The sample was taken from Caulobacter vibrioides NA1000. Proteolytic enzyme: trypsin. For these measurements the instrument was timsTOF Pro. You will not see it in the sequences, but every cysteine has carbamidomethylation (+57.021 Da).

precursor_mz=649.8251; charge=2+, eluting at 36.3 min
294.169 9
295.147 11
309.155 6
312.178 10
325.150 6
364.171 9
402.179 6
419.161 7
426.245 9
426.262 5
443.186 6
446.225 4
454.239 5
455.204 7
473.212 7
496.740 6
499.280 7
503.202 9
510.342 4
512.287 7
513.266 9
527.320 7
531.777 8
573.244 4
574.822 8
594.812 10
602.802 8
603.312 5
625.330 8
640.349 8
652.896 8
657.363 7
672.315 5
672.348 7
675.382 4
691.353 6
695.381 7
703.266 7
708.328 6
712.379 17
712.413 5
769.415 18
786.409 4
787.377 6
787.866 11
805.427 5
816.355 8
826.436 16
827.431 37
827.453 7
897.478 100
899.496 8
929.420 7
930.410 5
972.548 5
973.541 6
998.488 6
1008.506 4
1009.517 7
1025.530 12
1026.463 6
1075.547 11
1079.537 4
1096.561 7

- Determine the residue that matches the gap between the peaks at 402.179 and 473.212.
  The interval measures 71.033 and matches alanine (A), residue mass 71.037.

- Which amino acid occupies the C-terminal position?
  Arginine, written R.

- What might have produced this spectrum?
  {"AMAQAGGMGVLHR": 0.99}

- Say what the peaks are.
  294.169,y2-H2O+
295.147,y2-NH3+
312.178,y2+
402.179,b4+
455.204,b5-H2O+
473.212,b5+
513.266,y10++
712.379,y6+
769.415,y7+
826.436,y8+
897.478,y9+
1008.506,y10-NH3+
1025.530,y10+
1079.537,y11-NH3+
1096.561,y11+